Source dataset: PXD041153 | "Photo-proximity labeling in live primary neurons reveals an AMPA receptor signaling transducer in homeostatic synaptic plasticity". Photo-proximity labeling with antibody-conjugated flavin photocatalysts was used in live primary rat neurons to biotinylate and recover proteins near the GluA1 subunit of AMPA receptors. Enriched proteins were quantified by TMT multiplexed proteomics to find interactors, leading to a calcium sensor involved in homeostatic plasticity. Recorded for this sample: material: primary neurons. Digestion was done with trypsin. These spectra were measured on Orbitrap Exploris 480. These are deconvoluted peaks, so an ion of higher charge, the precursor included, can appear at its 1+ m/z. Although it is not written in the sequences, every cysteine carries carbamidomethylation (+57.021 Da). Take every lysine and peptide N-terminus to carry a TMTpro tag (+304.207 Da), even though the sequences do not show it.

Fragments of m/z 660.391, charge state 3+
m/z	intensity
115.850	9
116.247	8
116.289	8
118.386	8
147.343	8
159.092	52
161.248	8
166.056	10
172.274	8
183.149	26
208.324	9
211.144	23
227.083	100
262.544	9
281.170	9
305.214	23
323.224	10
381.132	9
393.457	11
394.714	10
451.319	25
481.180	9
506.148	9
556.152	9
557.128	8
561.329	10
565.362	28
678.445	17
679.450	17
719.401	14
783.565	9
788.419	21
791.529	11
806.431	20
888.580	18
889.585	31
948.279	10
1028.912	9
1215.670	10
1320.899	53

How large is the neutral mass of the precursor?
With 1.00728 as the proton mass, (m/z − 1.00728) × 3 = 1978.151 Da.

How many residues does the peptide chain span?
Length: 12 residues.

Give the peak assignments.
[(451.319, "y1"), (565.362, "y2"), (678.445, "y3"), (791.529, "y4"), (888.580, "y5"), (561.329, "b2"), (719.401, "b4"), (806.431, "b5"), (788.419, "b5-H2O"), (159.092, "immonium W"), (305.214, "whole tag")]

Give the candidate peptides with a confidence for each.
QQASSWVPLLNK, probability 99%

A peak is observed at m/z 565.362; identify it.
m/z 565.362 is y2: the last 2 residues (NK), charge 1+.

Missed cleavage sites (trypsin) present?
Missed cleavages: none.